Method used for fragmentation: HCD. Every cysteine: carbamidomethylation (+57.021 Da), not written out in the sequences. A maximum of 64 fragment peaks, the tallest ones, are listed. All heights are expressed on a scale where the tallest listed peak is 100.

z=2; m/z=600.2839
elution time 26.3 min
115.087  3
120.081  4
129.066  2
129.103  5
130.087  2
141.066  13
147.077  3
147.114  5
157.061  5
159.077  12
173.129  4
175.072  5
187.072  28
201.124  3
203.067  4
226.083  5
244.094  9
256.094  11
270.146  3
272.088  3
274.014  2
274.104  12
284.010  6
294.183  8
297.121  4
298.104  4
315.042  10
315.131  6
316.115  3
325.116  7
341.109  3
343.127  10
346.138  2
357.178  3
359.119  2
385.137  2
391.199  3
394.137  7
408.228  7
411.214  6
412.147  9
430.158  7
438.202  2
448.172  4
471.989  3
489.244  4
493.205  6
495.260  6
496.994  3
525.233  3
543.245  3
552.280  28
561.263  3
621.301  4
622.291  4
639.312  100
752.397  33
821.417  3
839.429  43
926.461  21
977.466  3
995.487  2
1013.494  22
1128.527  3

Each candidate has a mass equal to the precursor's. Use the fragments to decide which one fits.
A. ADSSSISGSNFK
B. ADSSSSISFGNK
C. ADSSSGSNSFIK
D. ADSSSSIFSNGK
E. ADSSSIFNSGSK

Chosen: A (ADSSSISGSNFK). A count of matched b and y ions gives 14 for A, 10 for B, 9 for C, 10 for D and 11 for E.

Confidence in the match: very strong
Peak annotations:
mz,ion
120.081,immonium F
129.103,y1-H2O
130.087,y1-NH3
147.077,int SS-CO
147.114,y1
157.061,int SS-H2O
159.077,a2
173.129,int SI-CO
175.072,int SS
187.072,b2
201.124,int SI
203.067,int DS
256.094,b3-H2O
274.104,b3
294.183,y2
343.127,b4-H2O
346.138,int SGSN
391.199,y3-NH3
408.228,y3
411.214,y8-H2O++
430.158,b5-H2O
448.172,b5
495.260,y4
543.245,b6-H2O
552.280,y5
621.301,y6-H2O
622.291,y6-NH3
639.312,y6
752.397,y7
821.417,y8-H2O
839.429,y8
926.461,y9
995.487,y10-H2O
1013.494,y10
1128.527,y11